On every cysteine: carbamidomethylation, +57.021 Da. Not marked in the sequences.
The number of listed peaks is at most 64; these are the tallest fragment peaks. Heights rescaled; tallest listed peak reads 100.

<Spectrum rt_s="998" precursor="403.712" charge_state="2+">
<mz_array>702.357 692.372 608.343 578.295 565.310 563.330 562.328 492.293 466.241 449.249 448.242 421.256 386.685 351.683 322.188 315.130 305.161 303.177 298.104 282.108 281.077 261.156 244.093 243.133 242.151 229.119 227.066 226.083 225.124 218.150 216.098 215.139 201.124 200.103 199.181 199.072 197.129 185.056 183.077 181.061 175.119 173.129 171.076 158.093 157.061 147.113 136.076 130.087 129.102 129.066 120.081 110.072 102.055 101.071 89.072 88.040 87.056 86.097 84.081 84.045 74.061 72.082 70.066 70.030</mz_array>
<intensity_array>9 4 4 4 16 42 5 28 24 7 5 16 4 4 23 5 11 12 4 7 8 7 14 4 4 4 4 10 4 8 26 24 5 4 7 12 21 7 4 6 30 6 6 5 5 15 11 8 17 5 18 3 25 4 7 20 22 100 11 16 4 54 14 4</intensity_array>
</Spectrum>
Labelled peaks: 72.082 -> imm. V, 84.045 -> imm. E-H2O, 87.056 -> a1+, 102.055 -> imm. E, 120.081 -> imm. F, 158.093 -> y1-NH3+, 175.119 -> y1+, 216.098 -> a2+, 226.083 -> b2-H2O+, 227.066 -> b2-NH3+, 242.151 -> AAV internal, 244.093 -> b2+, 298.104 -> b3-NH3+, 305.161 -> y2-NH3+, 315.130 -> b3+, 322.188 -> y2+, 421.256 -> y3+, 492.293 -> y4+, 563.330 -> y5+, 692.372 -> y6+
Suggested sequence: NEAAVFR, near certain
PTMs: none
Calculated mass: 805.4083 Da
Cleavages seen: 6 of 6
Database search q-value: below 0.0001
Precursor neutral mass: 805.409 Da

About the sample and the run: Digestion of the proteins employed trypsin. Fragmentation mode: HCD.